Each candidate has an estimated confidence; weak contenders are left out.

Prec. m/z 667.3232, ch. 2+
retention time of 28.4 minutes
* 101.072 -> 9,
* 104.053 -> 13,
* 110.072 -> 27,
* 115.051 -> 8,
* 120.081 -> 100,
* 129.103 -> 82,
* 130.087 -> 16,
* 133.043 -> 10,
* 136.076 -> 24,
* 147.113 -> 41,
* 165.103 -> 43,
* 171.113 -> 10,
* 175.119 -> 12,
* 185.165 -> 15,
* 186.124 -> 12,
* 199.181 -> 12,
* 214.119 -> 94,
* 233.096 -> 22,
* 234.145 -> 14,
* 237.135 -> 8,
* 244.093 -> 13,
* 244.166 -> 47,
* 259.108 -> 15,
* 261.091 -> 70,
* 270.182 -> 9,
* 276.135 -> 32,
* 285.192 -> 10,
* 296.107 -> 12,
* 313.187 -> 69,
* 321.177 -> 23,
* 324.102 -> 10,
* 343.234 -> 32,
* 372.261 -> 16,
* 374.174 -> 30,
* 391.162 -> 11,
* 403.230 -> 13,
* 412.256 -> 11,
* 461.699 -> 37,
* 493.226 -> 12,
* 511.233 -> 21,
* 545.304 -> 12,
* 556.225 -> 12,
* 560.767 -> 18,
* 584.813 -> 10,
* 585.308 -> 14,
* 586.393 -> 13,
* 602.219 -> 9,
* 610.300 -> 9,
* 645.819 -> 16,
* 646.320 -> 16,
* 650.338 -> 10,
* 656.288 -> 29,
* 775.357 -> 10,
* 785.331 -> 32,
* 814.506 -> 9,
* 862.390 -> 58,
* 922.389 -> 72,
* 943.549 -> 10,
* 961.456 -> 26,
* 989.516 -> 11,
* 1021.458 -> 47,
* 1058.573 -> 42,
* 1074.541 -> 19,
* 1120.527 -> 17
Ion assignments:
110.072	immonium H
115.051	b1
129.103	y1-H2O
130.087	y1-NH3
136.076	immonium Y
147.113	y1
186.124	a2
214.119	b2
234.145	y2
237.135	internal VH
285.192	a3
313.187	b3
321.177	y3
412.256	b4
461.699	y8(2+)
493.226	y5
511.233	y9(2+)
560.767	y10(2+)
610.300	y11(2+)
656.288	y6
785.331	y7
922.389	y8
1021.458	y9
1120.527	y10
Leading candidate: (carb)-AVVVHEYGDSSK [0.90]
Monoisotopic mass: 1332.6310 Da
Precursor mass error: +0.6 ppm
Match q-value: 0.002
Protein match: Uncharacterized protein LOC116307088 (LOC116307088, A0A6P8J0U0)
Stretches of unproven order: G8-D9

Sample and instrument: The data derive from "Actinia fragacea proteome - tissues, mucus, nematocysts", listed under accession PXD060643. Derived from Actinia fragacea. Sample conditions: extract: SDT buffer protein extract, trypsin digest. Digestion: trypsin. The spectra come from Q Exactive HF, and fragmentation was by HCD.